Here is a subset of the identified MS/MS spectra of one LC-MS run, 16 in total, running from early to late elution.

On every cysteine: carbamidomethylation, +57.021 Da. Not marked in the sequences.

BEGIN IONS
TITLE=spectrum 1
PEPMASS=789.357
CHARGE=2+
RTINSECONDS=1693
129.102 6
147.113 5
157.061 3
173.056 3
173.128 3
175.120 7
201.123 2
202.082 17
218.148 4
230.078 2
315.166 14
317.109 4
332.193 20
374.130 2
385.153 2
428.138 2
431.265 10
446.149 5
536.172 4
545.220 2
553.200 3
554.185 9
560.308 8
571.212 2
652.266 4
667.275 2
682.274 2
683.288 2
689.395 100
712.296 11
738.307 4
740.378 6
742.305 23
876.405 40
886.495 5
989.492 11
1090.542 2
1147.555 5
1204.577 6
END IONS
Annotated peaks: 876.405 -> y9, 332.193 -> y3, 202.082 -> internal-SGG, 315.166 -> y3-NH3, 989.492 -> y10, 431.265 -> y4, 560.308 -> y5, 1204.577 -> y13, 129.102 -> y1-H2O, 147.113 -> y1, 1147.555 -> y12, 317.109 -> internal-DNS, 218.148 -> y2, 173.056 -> b2, 374.130 -> b4, 571.212 -> b7-H2O, 230.078 -> internal-GGD, 1090.542 -> y11, 201.123 -> y2-NH3
Putative peptide: GDNSGGTISGGDEVNAK
Match confidence: 99%
PTMs: none | Calculated mass: 1576.6965 Da | Cleavages seen: 11 of 16 | Measured neutral mass: 1576.699 Da

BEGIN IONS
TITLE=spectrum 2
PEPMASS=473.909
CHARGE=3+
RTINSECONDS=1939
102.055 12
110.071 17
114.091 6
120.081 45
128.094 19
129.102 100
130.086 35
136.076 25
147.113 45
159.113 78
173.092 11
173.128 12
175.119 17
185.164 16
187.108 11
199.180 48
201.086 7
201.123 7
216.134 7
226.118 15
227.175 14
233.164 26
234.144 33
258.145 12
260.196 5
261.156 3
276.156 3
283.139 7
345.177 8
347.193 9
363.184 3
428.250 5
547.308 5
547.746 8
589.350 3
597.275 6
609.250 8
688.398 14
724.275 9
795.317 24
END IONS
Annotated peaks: 129.102 -> y1-H2O, 199.180 -> a2, 147.113 -> y1, 130.086 -> y1-NH3, 234.144 -> y2, 795.317 -> y7, 227.175 -> b2, 102.055 -> Imm-E, 173.092 -> y3-H2O 2+, 724.275 -> y6, 609.250 -> y5, 345.177 -> y3-H2O, 547.746 -> y10 2+, 216.134 -> y2-H2O, 597.275 -> y11 2+, 363.184 -> y3
Putative peptide: ILVGNKADMDESK
Match confidence: 99%
PTMs: none | Calculated mass: 1418.7075 Da | Cleavages seen: 8 of 12 | Measured neutral mass: 1418.705 Da

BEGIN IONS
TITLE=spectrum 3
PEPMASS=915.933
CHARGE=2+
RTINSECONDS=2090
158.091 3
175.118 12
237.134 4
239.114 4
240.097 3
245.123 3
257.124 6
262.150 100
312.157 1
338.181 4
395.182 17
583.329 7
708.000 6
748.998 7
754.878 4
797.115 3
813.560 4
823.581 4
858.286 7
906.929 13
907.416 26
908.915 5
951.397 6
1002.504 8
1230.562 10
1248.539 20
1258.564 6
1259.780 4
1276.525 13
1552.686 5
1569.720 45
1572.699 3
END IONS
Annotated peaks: 262.150 -> y2, 1569.720 -> b14, 907.416 -> parent-NH3 2+, 1248.539 -> y11, 906.929 -> parent-H2O 2+, 175.118 -> y1, 1230.562 -> a11, 583.329 -> b5, 951.397 -> y8, 1258.564 -> b11, 257.124 -> b2, 1552.686 -> b14-NH3, 239.114 -> b2-H2O, 338.181 -> b3-H2O, 240.097 -> b2-NH3, 245.123 -> y2-NH3, 158.091 -> y1-NH3, 312.157 -> internal-PVD
Putative peptide: QQVARPAESCMPVDSR
Match confidence: 90%
PTMs: only the fixed ones | Calculated mass: 1829.8513 Da | Cleavages seen: 6 of 15 | Measured neutral mass: 1829.851 Da

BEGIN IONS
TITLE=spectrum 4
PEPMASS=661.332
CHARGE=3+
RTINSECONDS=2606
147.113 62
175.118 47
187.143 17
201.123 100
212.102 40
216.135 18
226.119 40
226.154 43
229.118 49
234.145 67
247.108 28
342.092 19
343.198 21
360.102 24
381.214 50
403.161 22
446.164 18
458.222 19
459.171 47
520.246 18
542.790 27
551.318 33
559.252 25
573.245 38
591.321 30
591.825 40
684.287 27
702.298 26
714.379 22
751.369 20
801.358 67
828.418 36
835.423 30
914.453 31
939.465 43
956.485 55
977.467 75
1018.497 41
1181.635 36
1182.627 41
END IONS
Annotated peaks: 201.123 -> a2, 801.358 -> b7, 234.145 -> y2, 147.113 -> y1, 956.485 -> y8, 381.214 -> y3, 229.118 -> b2, 459.171 -> b4, 939.465 -> y8-NH3, 226.154 -> internal-PK, 591.825 -> y10 2+ isotope, 1181.635 -> y10, 828.418 -> y7, 551.318 -> y5, 591.321 -> y10 2+, 542.790 -> y9 2+, 360.102 -> internal-EDD, 714.379 -> y6, 343.198 -> internal-DVK, 458.222 -> internal-DDVK, 342.092 -> internal-EDD-H2O, 216.135 -> y2-H2O
Putative peptide: VEDDVKDPKQNYGLFSK
Match confidence: 99%
PTMs: none | Calculated mass: 1980.9793 Da | Cleavages seen: 11 of 16 | Measured neutral mass: 1980.974 Da

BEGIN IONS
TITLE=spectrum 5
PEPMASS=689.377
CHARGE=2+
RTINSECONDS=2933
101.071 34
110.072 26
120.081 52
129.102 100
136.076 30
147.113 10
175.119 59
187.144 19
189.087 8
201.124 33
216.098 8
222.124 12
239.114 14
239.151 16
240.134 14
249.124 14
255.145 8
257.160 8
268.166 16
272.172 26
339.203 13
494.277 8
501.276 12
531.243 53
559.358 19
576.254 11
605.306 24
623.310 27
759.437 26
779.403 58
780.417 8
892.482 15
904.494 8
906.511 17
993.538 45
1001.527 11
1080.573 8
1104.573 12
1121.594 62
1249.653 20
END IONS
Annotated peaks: 1121.594 -> y10, 175.119 -> y1, 120.081 -> Imm-F, 993.538 -> y9, 101.071 -> Imm-Q, 759.437 -> y7, 1249.653 -> y11, 559.358 -> y5, 906.511 -> y8, 239.151 -> b2-H2O, 240.134 -> b2-NH3, 1104.573 -> y10-NH3, 257.160 -> b2
Putative peptide: KQQSFAESILAR
Match confidence: 99%
PTMs: none | Calculated mass: 1376.7412 Da | Cleavages seen: 7 of 11 | Measured neutral mass: 1376.739 Da

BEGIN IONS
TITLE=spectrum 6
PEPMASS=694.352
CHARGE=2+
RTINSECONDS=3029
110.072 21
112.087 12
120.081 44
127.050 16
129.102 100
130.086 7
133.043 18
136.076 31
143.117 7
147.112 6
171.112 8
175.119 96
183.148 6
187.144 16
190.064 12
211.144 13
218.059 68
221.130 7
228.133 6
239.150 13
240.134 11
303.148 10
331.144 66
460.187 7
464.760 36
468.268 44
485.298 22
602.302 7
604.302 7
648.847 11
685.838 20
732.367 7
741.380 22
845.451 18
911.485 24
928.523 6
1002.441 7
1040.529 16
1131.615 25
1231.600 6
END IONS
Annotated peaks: 175.119 -> y1, 218.059 -> b2, 331.144 -> b3, 468.268 -> y4-NH3, 464.760 -> y8 2+, 911.485 -> y8-NH3, 485.298 -> y4, 741.380 -> y6-NH3, 685.838 -> parent-NH3 2+, 133.043 -> a1, 1040.529 -> y9-NH3, 211.144 -> internal-IP, 112.087 -> Imm-R-NH3, 190.064 -> a2, 303.148 -> a3, 171.112 -> internal-GL, 143.117 -> internal-GL-CO, 460.187 -> b4, 183.148 -> internal-IP-CO, 928.523 -> y8
Putative peptide: CGLEGICIPGRR
Match confidence: 90%
PTMs: only the fixed ones | Calculated mass: 1386.6860 Da | Cleavages seen: 5 of 11 | Measured neutral mass: 1386.689 Da

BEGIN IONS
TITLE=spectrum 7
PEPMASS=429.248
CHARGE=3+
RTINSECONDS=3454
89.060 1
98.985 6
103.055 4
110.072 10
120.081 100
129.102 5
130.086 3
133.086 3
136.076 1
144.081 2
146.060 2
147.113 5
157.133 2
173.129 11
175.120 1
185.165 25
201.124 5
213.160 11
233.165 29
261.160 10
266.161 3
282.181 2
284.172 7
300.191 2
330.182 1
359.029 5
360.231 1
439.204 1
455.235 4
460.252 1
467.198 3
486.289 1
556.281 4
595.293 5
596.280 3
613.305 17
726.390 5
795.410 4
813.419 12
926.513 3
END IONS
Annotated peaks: 120.081 -> Imm-F, 233.165 -> a2, 185.165 -> internal-LV-CO, 613.305 -> y6, 813.419 -> y8, 213.160 -> internal-LV, 173.129 -> internal-LS-CO, 261.160 -> b2, 110.072 -> Imm-H, 284.172 -> y2, 201.124 -> internal-LS, 129.102 -> y1-H2O, 726.390 -> y7, 147.113 -> y1, 595.293 -> y6-H2O, 455.235 -> y4, 795.410 -> y8-H2O, 556.281 -> y5, 130.086 -> y1-NH3, 596.280 -> y6-NH3, 926.513 -> y9, 266.161 -> y2-H2O, 282.181 -> internal-VLS-H2O, 300.191 -> internal-VLS, 360.231 -> b3
Putative peptide: FLVLSLGTGNHK
Match confidence: 99%
PTMs: none | Calculated mass: 1284.7190 Da | Cleavages seen: 9 of 11 | Measured neutral mass: 1284.722 Da

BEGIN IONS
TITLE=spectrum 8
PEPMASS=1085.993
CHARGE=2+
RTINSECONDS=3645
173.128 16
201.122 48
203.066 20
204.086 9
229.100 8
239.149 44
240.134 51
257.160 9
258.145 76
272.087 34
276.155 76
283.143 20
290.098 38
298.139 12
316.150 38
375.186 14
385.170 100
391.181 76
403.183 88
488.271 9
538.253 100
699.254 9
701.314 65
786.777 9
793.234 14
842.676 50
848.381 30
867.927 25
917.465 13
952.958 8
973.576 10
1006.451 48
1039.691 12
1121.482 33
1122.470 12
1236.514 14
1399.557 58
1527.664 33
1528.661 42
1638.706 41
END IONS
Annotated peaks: 538.253 -> y4, 385.170 -> b4-H2O, 403.183 -> b4, 258.145 -> y2-H2O, 276.155 -> y2, 391.181 -> y3, 701.314 -> y5, 1399.557 -> y11, 1006.451 -> y8, 201.122 -> b2, 1528.661 -> y12 isotope, 1638.706 -> y13-NH3, 316.150 -> b3, 290.098 -> internal-SDS, 272.087 -> internal-SDS-H2O, 1121.482 -> y9, 1527.664 -> y12, 848.381 -> y6, 203.066 -> internal-SD, 173.128 -> a2, 375.186 -> a4, 1236.514 -> y10, 917.465 -> b8-H2O, 298.139 -> b3-H2O, 257.160 -> internal-QK
Putative peptide: LSDSIQKYDDGTFYFDEK
Match confidence: 99%
PTMs: none | Calculated mass: 2169.9742 Da | Cleavages seen: 13 of 17 | Measured neutral mass: 2169.971 Da

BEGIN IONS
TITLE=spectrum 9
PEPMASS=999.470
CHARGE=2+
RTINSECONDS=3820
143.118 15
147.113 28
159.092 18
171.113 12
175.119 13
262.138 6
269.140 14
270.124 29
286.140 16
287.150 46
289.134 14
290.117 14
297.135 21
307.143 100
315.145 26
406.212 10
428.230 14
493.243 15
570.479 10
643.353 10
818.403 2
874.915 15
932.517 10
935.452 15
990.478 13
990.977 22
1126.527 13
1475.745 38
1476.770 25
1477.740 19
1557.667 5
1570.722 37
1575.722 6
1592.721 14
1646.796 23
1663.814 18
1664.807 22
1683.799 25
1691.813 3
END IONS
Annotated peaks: 307.143 -> y2, 287.150 -> a2, 1570.722 -> y13, 147.113 -> y1, 315.145 -> b2, 1683.799 -> y14, 1664.807 -> a14 isotope, 990.977 -> parent-H2O 2+ isotope, 297.135 -> b2-H2O, 159.092 -> Imm-W, 1663.814 -> a14, 493.243 -> y4, 935.452 -> y15 2+, 428.230 -> b3, 289.134 -> y2-H2O, 290.117 -> y2-NH3, 1592.721 -> b13, 990.478 -> parent-H2O 2+, 1126.527 -> y9, 406.212 -> y3, 1575.722 -> b13-NH3, 1691.813 -> b14
Putative peptide: QWLSEIDRYANESVCK
Match confidence: 99%
PTMs: only the fixed ones | Calculated mass: 1996.9313 Da | Cleavages seen: 8 of 15 | Measured neutral mass: 1996.925 Da

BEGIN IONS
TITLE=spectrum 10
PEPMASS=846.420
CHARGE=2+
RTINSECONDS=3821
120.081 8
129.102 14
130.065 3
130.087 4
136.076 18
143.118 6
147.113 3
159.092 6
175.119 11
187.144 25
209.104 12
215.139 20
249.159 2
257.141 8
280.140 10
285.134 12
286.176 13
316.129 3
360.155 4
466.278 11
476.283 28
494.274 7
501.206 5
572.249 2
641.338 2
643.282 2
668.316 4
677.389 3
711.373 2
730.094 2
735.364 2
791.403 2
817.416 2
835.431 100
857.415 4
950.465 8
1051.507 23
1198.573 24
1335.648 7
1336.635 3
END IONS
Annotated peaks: 835.431 -> y7, 476.283 -> y4, 187.144 -> a2, 1198.573 -> y10, 1051.507 -> y9, 215.139 -> b2, 286.176 -> b3, 209.104 -> internal-AH, 285.134 -> internal-HF, 175.119 -> y1, 466.278 -> a5, 280.140 -> internal-AAH, 950.465 -> y8, 257.141 -> internal-HF-CO, 120.081 -> Imm-F, 494.274 -> b5, 1335.648 -> y11, 501.206 -> internal-HFTD, 360.155 -> internal-DPF, 857.415 -> b8, 668.316 -> y11 2+, 641.338 -> b6, 817.416 -> y7-H2O
Putative peptide: TIAAHFTDPFDVTTR
Match confidence: 99%
PTMs: none | Calculated mass: 1690.8315 Da | Cleavages seen: 9 of 14 | Measured neutral mass: 1690.825 Da

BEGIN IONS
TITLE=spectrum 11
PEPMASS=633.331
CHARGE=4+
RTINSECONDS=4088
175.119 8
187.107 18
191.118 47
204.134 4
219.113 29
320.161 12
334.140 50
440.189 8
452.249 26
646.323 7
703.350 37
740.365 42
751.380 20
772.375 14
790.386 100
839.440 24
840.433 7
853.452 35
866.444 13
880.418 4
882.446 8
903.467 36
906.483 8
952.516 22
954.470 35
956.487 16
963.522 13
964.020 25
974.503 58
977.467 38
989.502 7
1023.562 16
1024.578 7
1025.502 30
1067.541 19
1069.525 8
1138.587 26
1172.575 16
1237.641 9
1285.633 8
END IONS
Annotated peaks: 790.386 -> y8, 974.503 -> y10, 334.140 -> internal-FAD, 703.350 -> y7, 903.467 -> y9, 452.249 -> y4, 964.020 -> y19 2+ isotope, 187.107 -> y2-NH3, 956.487 -> y10-H2O, 772.375 -> y8-H2O, 963.522 -> y19 2+, 320.161 -> b3, 646.323 -> y6, 204.134 -> y2
Putative peptide: TAFADVGLNRPSDLVALSGGHTFGK
Match confidence: 90%
PTMs: none | Calculated mass: 2529.2976 Da | Cleavages seen: 9 of 24 | Measured neutral mass: 2529.295 Da

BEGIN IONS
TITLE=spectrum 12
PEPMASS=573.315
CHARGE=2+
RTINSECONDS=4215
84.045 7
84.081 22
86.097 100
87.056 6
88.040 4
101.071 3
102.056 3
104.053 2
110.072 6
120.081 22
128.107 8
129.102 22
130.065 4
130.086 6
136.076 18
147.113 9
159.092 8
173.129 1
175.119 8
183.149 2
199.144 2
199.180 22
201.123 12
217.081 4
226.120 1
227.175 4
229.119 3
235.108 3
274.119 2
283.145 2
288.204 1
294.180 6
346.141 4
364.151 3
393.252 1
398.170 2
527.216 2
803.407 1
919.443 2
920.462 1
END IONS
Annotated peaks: 86.097 -> Imm-L/I, 199.180 -> a2, 120.081 -> Imm-F, 129.102 -> y1-H2O, 84.081 -> Imm-K-NH3, 136.076 -> Imm-Y, 147.113 -> y1, 84.045 -> Imm-E-H2O, 130.086 -> y1-NH3, 294.180 -> y2, 227.175 -> b2, 346.141 -> internal-ESF-H2O, 217.081 -> internal-ES, 102.056 -> Imm-E, 364.151 -> internal-ESF, 235.108 -> internal-SF, 527.216 -> internal-ESFY, 398.170 -> internal-SFY, 919.443 -> y7, 393.252 -> y3
Putative peptide: LIESFYVFK
Match confidence: 99%
PTMs: none | Calculated mass: 1144.6168 Da | Cleavages seen: 4 of 8 | Measured neutral mass: 1144.615 Da

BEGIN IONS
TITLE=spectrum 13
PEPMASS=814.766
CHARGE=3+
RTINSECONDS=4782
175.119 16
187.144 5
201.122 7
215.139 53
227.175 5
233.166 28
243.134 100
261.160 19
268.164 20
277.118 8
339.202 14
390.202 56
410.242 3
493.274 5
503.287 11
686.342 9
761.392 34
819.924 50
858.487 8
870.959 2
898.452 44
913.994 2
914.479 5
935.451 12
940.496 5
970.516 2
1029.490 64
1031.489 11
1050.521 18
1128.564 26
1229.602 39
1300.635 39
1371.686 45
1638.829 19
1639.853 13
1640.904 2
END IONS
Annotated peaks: 243.134 -> b2, 1029.490 -> y9, 390.202 -> b3, 215.139 -> a2, 819.924 -> y16 2+, 1371.686 -> y13, 898.452 -> y8, 1300.635 -> y12, 1229.602 -> y11, 761.392 -> y7, 233.166 -> internal-FI-CO, 1128.564 -> y10, 268.164 -> internal-PGI, 1638.829 -> y16, 261.160 -> internal-FI, 175.119 -> y1, 339.202 -> internal-PGIA, 503.287 -> b4, 686.342 -> y13 2+, 277.118 -> internal-EF, 201.122 -> internal-IS, 227.175 -> internal-II, 410.242 -> internal-PGIAA, 970.516 -> b19 2+
Putative peptide: LEFIISTPGIAATVMHGSNQISR
Match confidence: 99%
PTMs: none | Calculated mass: 2441.2737 Da | Cleavages seen: 13 of 22 | Measured neutral mass: 2441.276 Da

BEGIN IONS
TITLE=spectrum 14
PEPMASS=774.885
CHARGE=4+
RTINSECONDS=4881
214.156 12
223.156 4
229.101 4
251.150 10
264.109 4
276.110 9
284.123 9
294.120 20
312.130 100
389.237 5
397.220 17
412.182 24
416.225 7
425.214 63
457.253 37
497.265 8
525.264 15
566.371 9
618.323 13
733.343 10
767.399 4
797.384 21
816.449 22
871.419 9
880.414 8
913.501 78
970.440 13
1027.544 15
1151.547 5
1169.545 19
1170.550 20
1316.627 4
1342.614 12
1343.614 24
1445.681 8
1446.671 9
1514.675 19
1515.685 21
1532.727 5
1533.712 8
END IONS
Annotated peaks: 312.130 -> b3, 913.501 -> y8, 425.214 -> b4, 457.253 -> y8 2+, 412.182 -> internal-PGEQ, 816.449 -> y7, 797.384 -> b14 2+, 294.120 -> b3-H2O, 1169.545 -> b21 2+, 397.220 -> a4, 525.264 -> internal-PGEQI, 1027.544 -> y9, 251.150 -> internal-HL, 284.123 -> internal-PGE, 389.237 -> y3, 223.156 -> internal-HL-CO
Putative peptide: SSHLPLTEFDHTLDFESLNPGEQILEK
Match confidence: 90%
PTMs: none | Calculated mass: 3095.5088 Da | Cleavages seen: 8 of 26 | Measured neutral mass: 3095.511 Da

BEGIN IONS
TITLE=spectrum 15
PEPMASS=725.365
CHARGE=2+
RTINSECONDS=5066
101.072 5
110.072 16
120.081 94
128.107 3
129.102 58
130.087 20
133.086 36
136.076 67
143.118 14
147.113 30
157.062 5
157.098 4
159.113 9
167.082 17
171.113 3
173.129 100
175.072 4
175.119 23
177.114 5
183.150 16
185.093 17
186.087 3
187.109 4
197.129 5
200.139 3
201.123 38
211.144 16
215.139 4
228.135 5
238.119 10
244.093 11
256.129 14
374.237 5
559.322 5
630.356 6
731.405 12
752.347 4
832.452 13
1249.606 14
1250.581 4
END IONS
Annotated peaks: 173.129 -> a2, 129.102 -> y1-H2O, 201.123 -> b2, 147.113 -> y1, 130.087 -> y1-NH3, 1249.606 -> y12, 832.452 -> y8, 731.405 -> y7, 630.356 -> y6, 101.072 -> Imm-Q, 559.322 -> y5, 374.237 -> y3
Putative peptide: SISSDQTTANANIK
Match confidence: 99%
PTMs: none | Calculated mass: 1448.7107 Da | Cleavages seen: 7 of 13 | Measured neutral mass: 1448.715 Da

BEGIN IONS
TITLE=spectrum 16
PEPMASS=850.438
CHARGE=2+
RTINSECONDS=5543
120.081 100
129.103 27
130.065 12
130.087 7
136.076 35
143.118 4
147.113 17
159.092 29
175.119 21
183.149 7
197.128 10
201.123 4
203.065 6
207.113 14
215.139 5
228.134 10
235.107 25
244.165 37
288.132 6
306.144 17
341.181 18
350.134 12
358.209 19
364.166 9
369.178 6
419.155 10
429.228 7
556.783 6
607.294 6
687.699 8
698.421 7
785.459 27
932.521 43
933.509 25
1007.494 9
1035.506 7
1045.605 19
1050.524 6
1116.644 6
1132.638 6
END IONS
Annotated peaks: 120.081 -> Imm-F, 932.521 -> y9, 244.165 -> y2, 129.103 -> y1-H2O, 785.459 -> y8, 235.107 -> internal-FS, 358.209 -> y3, 1045.605 -> y10, 341.181 -> y3-NH3, 306.144 -> internal-SFA, 147.113 -> y1, 207.113 -> internal-FS-CO, 350.134 -> b3, 228.134 -> internal-LN, 419.155 -> b4-H2O, 698.421 -> y7, 130.087 -> y1-NH3, 203.065 -> b2, 288.132 -> internal-SFA-H2O, 1116.644 -> y11
Putative peptide: SDFSFALFSGGLLNPK
Match confidence: 99%
PTMs: none | Calculated mass: 1698.8617 Da | Cleavages seen: 10 of 15 | Measured neutral mass: 1698.861 Da

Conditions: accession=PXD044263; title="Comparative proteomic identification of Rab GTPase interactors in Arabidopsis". Sample source (organism): Arabidopsis thaliana. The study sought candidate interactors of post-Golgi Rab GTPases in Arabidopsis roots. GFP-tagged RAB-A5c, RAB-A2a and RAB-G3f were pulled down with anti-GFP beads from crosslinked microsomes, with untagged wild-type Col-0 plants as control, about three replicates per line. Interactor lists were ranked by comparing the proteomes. Experimental condition: strain: Col-0; material: roots; treatment: naphthyl acetic acid; dose: 5 µM; time: 3 days after treatment (17 days growth); medium: 0.3x Murashige and Skoog, 1% sucrose, liquid; extract: anti-GFP co-immunoprecipitation of crosslinked microsomes. Protein digestion was performed with trypsin. Tandem mass spectra were obtained on Q Exactive.